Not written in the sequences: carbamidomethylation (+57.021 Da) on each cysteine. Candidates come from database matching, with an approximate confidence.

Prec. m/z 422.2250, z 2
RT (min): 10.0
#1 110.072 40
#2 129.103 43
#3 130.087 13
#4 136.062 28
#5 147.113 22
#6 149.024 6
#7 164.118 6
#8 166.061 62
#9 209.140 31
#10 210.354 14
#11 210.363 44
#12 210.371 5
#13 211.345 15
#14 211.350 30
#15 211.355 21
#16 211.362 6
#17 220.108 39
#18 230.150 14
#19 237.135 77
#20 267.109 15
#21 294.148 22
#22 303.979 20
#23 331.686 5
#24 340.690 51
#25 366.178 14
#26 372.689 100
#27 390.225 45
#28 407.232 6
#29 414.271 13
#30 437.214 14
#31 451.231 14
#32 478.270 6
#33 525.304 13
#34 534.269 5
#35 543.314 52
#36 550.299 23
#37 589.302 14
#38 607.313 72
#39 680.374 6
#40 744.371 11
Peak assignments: 147.113 is y1 +K; 294.148 is y2 +M(ox); 407.232 is y3 +L; 478.270 is y4 +A; 607.313 is y5 +E; 744.371 is y6 +H; 372.689 is y6++; 237.135 is b2 +VH; 366.178 is b3 +E; 437.214 is b4 +A; 550.299 is b5 +L; 129.103 is y1-H2O; 130.087 is y1-NH3; 230.150 is y2-CH4SO; 414.271 is y4-CH4SO; 543.314 is y5-CH4SO; 589.302 is y5-H2O; 680.374 is y6-CH4SO; 340.690 is y6-CH4SO++; 209.140 is a2; 390.225 is prec-CH4SO++; 267.109 is int. HE; 451.231 is int. HEAL; 110.072 is immonium H
Leading candidate: VHEALM(ox)K
Conf.: firm
PTMs: oxidation on M6; Formula: C36H62N10O11S; Theoretical neutral mass: 842.4320 Da; Mass error: +4.1 ppm; Matched intensity: 69%; Observed mass: 842.435 Da; Order not fixed by the main ion series: none

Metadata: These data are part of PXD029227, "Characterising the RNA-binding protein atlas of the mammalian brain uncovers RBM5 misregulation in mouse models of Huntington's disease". This one is from Mus musculus. Recorded for this sample: material: brain hemisphere dissociated cells; genotype: wild type (R6/2 littermate); treatment: UV cross-linked (254 nm); extract: oligo(dT) pull-down of RNA-bound peptides; method: Q Exactive HF, C18 nanoLC, DDA. The proteins were cleaved with trypsin. The fragmentation method was HCD.